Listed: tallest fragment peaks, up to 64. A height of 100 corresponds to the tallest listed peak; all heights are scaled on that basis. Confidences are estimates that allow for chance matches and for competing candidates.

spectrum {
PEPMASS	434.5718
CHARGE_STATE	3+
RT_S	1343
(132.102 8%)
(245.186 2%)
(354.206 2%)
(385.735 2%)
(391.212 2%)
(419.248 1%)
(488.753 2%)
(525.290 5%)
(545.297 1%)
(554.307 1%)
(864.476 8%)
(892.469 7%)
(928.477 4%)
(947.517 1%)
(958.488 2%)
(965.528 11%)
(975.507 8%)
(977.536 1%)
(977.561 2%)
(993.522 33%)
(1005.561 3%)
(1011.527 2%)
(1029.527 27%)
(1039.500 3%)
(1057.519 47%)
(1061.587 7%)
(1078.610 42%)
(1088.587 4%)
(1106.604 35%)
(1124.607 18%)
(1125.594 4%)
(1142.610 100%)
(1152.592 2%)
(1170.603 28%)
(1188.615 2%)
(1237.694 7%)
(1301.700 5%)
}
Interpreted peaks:
* 132.10 = y1 +L
* 245.19 = y2 +L
* 525.29 = b4
* 928.48 = b7 +KQM[Oxidation]
* 1057.52 = b8 +E
* 1170.60 = b9 +L
* 864.48 = b7-64
* 993.52 = b8-64
* 1039.50 = b8-18
* 1106.60 = b9-64
* 1152.59 = b9-18
* 1029.53 = a8
* 1142.61 = a9
* 1301.70 = p
Peptide: RPRDKQM[Oxidation]ELL 90%
Molecular formula: C54H96N18O17S | Precursor mass error: +1.1 ppm

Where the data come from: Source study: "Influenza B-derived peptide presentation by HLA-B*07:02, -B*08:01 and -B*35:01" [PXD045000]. Source species: Homo sapiens. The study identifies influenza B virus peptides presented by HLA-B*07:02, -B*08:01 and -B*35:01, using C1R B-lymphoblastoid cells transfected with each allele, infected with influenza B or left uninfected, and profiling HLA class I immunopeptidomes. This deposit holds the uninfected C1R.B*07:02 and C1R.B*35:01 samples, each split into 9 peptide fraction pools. Experimental condition: strain: C1R.B*07:02; material: B-lymphoblastoid cells; genotype: transfected with HLA-B*07:02; treatment: uninfected; extract: HLA class I peptides immunopurified with W6/32 antibody; fraction: pool 7. Data were acquired on peptides that had not been treated with a protease. Instrument of acquisition: Q Exactive.